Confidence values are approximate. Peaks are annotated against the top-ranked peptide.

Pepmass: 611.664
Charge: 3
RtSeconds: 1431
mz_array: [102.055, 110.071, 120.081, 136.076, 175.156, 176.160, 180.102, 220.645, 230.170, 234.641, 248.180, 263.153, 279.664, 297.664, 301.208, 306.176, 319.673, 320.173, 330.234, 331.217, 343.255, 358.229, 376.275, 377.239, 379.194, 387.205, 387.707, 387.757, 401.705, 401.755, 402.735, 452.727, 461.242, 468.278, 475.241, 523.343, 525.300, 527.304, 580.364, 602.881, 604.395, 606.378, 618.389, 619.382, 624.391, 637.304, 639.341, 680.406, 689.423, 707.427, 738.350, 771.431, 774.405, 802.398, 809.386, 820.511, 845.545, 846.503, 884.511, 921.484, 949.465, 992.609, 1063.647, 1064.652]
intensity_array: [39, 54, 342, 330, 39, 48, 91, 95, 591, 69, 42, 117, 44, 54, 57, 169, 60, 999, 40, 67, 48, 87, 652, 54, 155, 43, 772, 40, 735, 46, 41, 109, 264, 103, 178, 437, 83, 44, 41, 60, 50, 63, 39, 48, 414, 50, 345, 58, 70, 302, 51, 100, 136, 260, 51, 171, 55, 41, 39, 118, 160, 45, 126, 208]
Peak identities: 376.275 is y1, 523.343 is y2, 624.391 is y3, 771.431 is y4, 884.511 is y5, 331.217 is b1, 468.278 is b2, 234.641 is b2(2+), 525.300 is b3, 263.153 is b3(2+), 639.341 is b4, 320.173 is b4(2+), 802.398 is b5, 401.705 is b5(2+), 949.465 is b6, 475.241 is b6(2+), 606.378 is y3-H2O, 707.427 is y4-CH4SO, 820.511 is y5-CH4SO, 774.405 is a5, 110.071 is imm. H, 120.081 is imm. F, 136.076 is imm. Y, 230.170 is whole tag
Top hit: (tmt)-THGNYFLM(ox)TFK(tmt) 0.99
Mods: a TMT 6/10/11-plex tag on the N-terminus, oxidation on M8 and a TMT 6/10/11-plex tag on K11
Molecular formula: C80[13C]8H131N17[15N]2O21S
Theoretical neutral mass: 1831.9697 Da
Intensity explained: 65%
Backbone bonds with an ion: 10 of 10
Protein match: ATP synthase subunit gamma (ATP5C1, A0A8V0XSQ1)
Organism: Gallus gallus
Precursor neutral mass: 1831.970 Da

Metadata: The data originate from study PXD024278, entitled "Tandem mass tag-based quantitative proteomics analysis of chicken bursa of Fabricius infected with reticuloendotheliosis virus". Derived from Gallus gallus. Sample conditions: strain: specific-pathogen-free chicken; material: bursa of Fabricius; fraction: 5. Digest: trypsin. For these measurements the instrument was Q Exactive Plus and fragmentation was done by HCD.